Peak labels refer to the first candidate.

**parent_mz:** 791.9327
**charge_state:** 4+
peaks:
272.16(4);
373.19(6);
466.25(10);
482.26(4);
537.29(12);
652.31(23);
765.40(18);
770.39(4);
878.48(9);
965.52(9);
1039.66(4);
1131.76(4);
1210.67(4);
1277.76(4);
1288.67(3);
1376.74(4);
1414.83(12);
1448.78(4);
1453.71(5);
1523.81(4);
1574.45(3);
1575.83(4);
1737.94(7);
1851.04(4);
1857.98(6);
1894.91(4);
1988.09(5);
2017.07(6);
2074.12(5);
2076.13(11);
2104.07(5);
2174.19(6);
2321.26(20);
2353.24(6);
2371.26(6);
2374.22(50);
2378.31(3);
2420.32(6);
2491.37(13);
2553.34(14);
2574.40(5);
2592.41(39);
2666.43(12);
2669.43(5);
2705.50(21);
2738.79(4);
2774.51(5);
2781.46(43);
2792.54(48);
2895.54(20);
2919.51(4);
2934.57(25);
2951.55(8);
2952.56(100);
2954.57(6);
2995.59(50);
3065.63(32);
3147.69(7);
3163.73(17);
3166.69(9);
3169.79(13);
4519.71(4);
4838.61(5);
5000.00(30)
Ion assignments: y(9) (1039.66), y(11) +HT (1277.76), y(12) +H (1414.83), y(15) +HAD (1737.94), y(16) +L (1851.04), y(17) +H (1988.09), y(19) +VS (2174.19), y(20) +F (2321.26), y(21) +V (2420.32), y(21)(2+) (1210.67), y(22) +A (2491.37), y(23) +T (2592.41), y(24) +L (2705.50), y(25) +S (2792.54), y(26) +C(cam) (2952.56), y(27) +L (3065.63), b(3) +VLC(cam) (373.19), y(23)-H2O (2574.40), y(25)-H2O (2774.51), y(26)-H2O (2934.57), internal TAV (272.16)
Leading candidate: VLC(cam)SLTAVFVSHLHADHHTGLLNILLQR
How sure: high, 99%
Mods: carbamidomethylation on C3; Calculated monoisotopic mass: 3163.7077 Da; Explained intensity: 44%; Backbone bonds with an ion: 15 of 27; From protein: Zinc phosphodiesterase ELAC protein 2 (Elac2, Q80Y81); Location: 531-558; Protein's organism: Mus musculus; Precursor neutral mass: 3163.702 Da; Residues the ladder does not order: V10-S11, H14-D16, H18-T19, G20-R28

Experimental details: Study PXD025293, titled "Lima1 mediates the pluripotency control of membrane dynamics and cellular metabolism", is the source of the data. The sample was taken from Mus musculus. Recorded for this sample: treatment: proximity-dependent biotinylation of Lima1 interactors; extract: anti-biotin antibody enrichment of biotinylated peptides. The sample was digested using trypsin. Instrument used: timsTOF Pro. Charge deconvolution was applied to those fragments whose charge was readable.